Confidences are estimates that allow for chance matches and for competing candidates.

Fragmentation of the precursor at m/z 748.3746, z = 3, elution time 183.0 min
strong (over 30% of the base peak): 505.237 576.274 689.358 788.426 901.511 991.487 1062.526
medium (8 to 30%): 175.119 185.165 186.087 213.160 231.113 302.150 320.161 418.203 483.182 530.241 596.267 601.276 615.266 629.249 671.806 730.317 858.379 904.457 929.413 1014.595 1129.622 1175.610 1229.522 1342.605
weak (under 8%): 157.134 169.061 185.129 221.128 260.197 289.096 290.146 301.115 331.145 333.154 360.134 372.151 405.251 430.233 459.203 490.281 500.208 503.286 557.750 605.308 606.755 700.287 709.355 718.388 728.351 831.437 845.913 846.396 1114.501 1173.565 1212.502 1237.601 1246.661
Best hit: AVC(cam)QAAEQANADLLVIASQDR (0.99)
Mods: carbamidomethylation on C3
Chemical formula: C92H155N29O34S
Calculated mass: 2242.1012 Da
Mass error: +0.3 ppm
Share of listed intensity explained: 66%
Bonds covered: 17 of 20
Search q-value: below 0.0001
Labelled peaks: 157.134 [int. IA-28] | 175.119 [y1] | 185.129 [int. IA] | 185.165 [int. LV-28] | 186.087 [int. AN] | 213.160 [int. LV] | 289.096 [int. C(cam)Q] | 290.146 [y2] | 301.115 [int. NAD] | 331.145 [b3] | 360.134 [int. C(cam)QA] | 372.151 [int. ANAD] | 418.203 [y3] | 459.203 [b4] | 505.237 [y4] | 530.241 [b5] | 576.274 [y5] | 601.276 [b6] | 689.358 [y6] | 730.317 [b7] | 788.426 [y7] | 858.379 [b8] | 901.511 [y8] | 929.413 [b9] | 1014.595 [y9] | 1114.501 [b11] | 1129.622 [y10] | 1212.502 [b12-17] | 1229.522 [b12] | 1342.605 [b13]

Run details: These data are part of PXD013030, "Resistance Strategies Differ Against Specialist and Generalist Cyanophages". Experimental condition: organism: Synechococcus; treatment: cyanophage infection. Enzymatic digestion was performed using trypsin. The fragmentation method was HCD, and the measurements were made on Q Exactive.